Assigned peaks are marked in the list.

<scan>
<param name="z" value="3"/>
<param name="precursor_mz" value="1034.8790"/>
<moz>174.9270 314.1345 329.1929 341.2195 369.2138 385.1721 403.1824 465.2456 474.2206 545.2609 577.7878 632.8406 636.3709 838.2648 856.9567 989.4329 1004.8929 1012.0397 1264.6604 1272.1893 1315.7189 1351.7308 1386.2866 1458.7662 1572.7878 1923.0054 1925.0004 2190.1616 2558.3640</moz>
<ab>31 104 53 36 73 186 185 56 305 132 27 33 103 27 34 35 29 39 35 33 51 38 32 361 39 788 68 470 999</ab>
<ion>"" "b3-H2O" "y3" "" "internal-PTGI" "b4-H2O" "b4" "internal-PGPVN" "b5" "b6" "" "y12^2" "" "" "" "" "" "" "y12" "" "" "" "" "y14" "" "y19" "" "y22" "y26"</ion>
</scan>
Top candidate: [Acetyl]-STTAAAPTGIPAVPGPVNPPPPEVSNPSKPGR, probability 0.90
Modifications: acetylation on the N-terminus
Share of listed intensity explained: 86%
Bonds covered: 8 of 31
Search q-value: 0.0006
Protein: Bromodomain-containing protein 3 (Brd3, Q8K2F0)
Species: Mus musculus
Residues whose order the peaks leave open: S1-A4, P7-I10, P11-V13, P14-N18, P21-K29, P30-R32

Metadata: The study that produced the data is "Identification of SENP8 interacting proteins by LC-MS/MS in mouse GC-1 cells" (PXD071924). The sample was prepared from Mus musculus. The study asks which proteins interact with the deneddylase SENP8 in the mouse spermatogonial cell line GC-1. Flag-tagged SENP8 was overexpressed and pulled down with anti-Flag beads, and the pull-down was compared with a negative control pull-down by label-free LC-MS/MS. Sample conditions: strain: GC-1 spermatogonial cell line; material: cell lysate; extract: anti-Flag immunoprecipitation, in-gel digest. enzyme=trypsin. Source instrument: Orbitrap Fusion Lumos. Where isotope peaks gave a fragment's charge, it was converted to its singly charged m/z.